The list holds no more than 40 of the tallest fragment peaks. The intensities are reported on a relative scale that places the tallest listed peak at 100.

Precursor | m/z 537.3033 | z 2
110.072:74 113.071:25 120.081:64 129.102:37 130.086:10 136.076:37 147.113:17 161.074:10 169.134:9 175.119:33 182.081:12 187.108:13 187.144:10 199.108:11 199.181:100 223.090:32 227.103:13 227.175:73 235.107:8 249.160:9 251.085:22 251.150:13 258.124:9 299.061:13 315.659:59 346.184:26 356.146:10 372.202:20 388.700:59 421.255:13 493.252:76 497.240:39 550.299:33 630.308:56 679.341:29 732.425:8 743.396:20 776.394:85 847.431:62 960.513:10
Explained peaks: [(175.119, "y1 +R"), (421.255, "y3 +VF"), (550.299, "y4 +E"), (679.341, "y5 +E"), (776.394, "y6 +P"), (388.700, "y6++"), (847.431, "y7 +A"), (960.513, "y8 +L"), (227.175, "b2 +LL"), (199.181, "a2"), (199.108, "PE-CO internal"), (227.103, "PE internal"), (356.146, "PEE internal"), (120.081, "imm F")]
ID: LLAPEEVFR
Match probability: 0.99
Modifications: none
Elemental formula: C50H80N12O14
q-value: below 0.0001
Protein match: U3 small nucleolar ribonucleoprotein protein MPP10 (Dmel\CG13097, Q9VLK1)
Position in protein: 536-544
Neutral mass: 1072.592 Da

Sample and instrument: Sample organism: Drosophila melanogaster. Peptides were produced with trypsin as the protease. Instrument: Q Exactive; fragmentation: HCD.